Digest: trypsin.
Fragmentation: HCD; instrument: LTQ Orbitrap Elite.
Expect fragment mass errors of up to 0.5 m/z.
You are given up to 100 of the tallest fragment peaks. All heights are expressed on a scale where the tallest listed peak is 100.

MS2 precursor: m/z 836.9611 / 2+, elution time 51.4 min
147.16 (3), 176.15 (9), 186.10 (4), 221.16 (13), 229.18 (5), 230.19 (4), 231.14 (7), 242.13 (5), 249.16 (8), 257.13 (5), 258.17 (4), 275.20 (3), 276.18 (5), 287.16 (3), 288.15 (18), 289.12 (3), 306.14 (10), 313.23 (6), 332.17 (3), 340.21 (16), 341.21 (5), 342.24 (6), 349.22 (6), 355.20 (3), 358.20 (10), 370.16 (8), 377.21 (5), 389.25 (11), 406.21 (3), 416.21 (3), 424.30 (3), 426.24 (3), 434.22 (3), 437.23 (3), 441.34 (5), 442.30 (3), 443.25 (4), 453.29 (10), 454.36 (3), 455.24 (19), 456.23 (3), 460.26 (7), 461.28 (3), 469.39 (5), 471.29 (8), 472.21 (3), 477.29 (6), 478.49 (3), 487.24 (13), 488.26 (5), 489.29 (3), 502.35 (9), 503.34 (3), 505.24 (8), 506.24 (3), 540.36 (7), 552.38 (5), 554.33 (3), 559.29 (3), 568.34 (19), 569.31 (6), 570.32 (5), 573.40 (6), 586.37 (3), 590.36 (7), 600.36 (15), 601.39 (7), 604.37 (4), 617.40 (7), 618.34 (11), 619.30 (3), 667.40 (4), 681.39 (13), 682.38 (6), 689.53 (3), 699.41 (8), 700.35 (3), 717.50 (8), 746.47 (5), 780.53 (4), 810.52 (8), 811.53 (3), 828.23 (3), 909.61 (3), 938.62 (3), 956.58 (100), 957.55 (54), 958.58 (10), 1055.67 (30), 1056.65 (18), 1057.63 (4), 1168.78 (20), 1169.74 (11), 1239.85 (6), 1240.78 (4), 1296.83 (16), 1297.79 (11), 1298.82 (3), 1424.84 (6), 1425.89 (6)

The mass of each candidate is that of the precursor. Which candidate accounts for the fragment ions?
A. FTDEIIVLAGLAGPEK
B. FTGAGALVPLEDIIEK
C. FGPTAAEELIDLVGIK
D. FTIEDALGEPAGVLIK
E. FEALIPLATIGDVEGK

B = FTGAGALVPLEDIIEK. Tally of matched b and y ions: 5 for A, 20 for B, 3 for C, 6 for D and 5 for E.

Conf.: secure, 99%
Ions assigned:
y1	147.16
a2	221.16
b2-H2O	231.14
b2	249.16
y2	276.18
b3-H2O	288.15
b3	306.14
a4	349.22
b4	377.21
y3	389.25
a5	406.21
b5-H2O	416.21
b5	434.22
a6	477.29
b6-H2O	487.24
y4	502.35
y4 isotope	503.34
b6	505.24
b6 isotope	506.24
a7	590.36
b7-H2O or y5-NH3	600.36
y5	617.40
b7	618.34
b7 isotope	619.30
b8-H2O	699.41
b8-H2O isotope	700.35
b8	717.50
y6	746.47
b10-H2O	909.61
y8-H2O	938.62
y8	956.58
y8 isotope	957.55
y9	1055.67
b11	1056.65
b11 isotope	1057.63
y10	1168.78
y10 isotope	1169.74
y11	1239.85
y11 isotope	1240.78
y12	1296.83
y12 isotope	1297.79
y14	1424.84
y14 isotope	1425.89